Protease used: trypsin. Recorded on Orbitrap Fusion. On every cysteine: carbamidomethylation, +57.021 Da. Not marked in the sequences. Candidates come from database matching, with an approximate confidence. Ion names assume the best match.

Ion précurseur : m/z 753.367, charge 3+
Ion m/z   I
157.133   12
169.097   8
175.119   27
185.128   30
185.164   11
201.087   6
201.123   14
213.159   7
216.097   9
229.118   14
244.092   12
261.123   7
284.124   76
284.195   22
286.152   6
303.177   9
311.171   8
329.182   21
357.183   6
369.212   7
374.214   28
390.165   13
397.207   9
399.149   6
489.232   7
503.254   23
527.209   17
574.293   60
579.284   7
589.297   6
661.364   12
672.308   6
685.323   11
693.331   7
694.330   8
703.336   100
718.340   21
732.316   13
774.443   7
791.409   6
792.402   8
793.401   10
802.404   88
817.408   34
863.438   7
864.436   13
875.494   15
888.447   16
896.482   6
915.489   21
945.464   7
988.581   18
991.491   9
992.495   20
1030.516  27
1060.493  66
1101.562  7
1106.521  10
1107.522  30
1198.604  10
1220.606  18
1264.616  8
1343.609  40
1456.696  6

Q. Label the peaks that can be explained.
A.
175.12	y1 +R
303.18	y2 +Q
374.21	y3 +A
503.25	y4 +E
574.29	y5 +A
703.34	y6 +E
802.40	y7 +V
915.49	y8 +I
1030.52	y9 +D
1198.60	y11 +PA
329.18	b3 +KAE
589.30	b5 +PY
718.34	b6 +E
817.41	b7 +V
888.45	b8 +A
945.46	b9 +G
1060.49	b10 +D
1343.61	b13 +PAD
672.31	b13 2+
1456.70	b14 +I
286.15	y2-NH3
685.32	y6-H2O
311.17	b3-H2O
169.10	internal PA
185.16	internal IV-CO
201.09	internal AE
201.12	internal EV-CO
213.16	internal IV
229.12	internal EV
244.09	internal AGD
261.12	internal PY
284.12	internal DPA
390.17	internal EPY
397.21	internal PADI
399.15	internal DPAD
489.23	internal PYEV

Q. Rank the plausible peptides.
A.
#1 KAEPYEVAGDPADIVEAEAQR [99%]
Further peaks fit a co-eluting peptide: ALVIDGAAVNEGFAR, charge 2, m/z 751.90; its peaks: b2 185.13, b3 284.20, y5 579.28, y6 693.33, y7 792.40, y8 863.44, y10 991.49, y11 1106.52